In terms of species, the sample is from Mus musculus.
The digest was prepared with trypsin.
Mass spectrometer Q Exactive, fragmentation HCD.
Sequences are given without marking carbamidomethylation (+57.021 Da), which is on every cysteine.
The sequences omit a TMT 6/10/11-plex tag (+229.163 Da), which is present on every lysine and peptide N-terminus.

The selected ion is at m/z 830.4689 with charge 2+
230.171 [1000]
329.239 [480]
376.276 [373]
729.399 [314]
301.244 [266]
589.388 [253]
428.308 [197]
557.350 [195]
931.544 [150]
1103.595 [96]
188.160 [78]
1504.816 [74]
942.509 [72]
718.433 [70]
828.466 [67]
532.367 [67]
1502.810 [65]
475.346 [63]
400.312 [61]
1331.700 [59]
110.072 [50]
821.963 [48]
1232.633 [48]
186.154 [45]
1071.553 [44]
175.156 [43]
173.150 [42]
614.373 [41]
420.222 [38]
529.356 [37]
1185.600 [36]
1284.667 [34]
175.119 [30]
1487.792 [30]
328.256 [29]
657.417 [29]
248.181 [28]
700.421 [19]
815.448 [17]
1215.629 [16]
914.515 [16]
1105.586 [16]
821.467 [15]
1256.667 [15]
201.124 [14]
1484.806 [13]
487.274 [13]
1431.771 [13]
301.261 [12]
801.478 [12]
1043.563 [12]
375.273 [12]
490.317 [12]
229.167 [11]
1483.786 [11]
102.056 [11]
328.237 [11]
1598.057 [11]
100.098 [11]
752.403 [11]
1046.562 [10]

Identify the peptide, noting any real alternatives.
VVEGDVNEGGVK
Assignment confidence: confident

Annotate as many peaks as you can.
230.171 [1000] tag ion
329.239 [480] b1
376.276 [373] y1
729.399 [314] b5
301.244 [266] a1
589.388 [253] y4
428.308 [197] b2
557.350 [195] b3
931.544 [150] y7
1103.595 [96] y9
188.160 [78] none
1504.816 [74] none
942.509 [72] b7
718.433 [70] y5
828.466 [67] b6
532.367 [67] y3
1502.810 [65] none
475.346 [63] y2
400.312 [61] a2
1331.700 [59] y11
110.072 [50] none
821.963 [48] precursor-NH3²⁺
1232.633 [48] y10
186.154 [45] none
1071.553 [44] b8
175.156 [43] none
173.150 [42] none
614.373 [41] b4
420.222 [38] none
529.356 [37] a3
1185.600 [36] b10
1284.667 [34] b11
175.119 [30] none
1487.792 [30] none
328.256 [29] none
657.417 [29] none
248.181 [28] none
700.421 [19] y5-H2O
815.448 [17] y6-NH3
1215.629 [16] none
914.515 [16] y7-NH3
1105.586 [16] none
821.467 [15] precursor-H2O²⁺
1256.667 [15] a11
201.124 [14] none
1484.806 [13] none
487.274 [13] none
1431.771 [13] none
301.261 [12] none
801.478 [12] none
1043.563 [12] a8
375.273 [12] none
490.317 [12] none
229.167 [11] none
1483.786 [11] none
102.056 [11] E immonium
328.237 [11] none
1598.057 [11] none
100.098 [11] none
752.403 [11] none
1046.562 [10] y8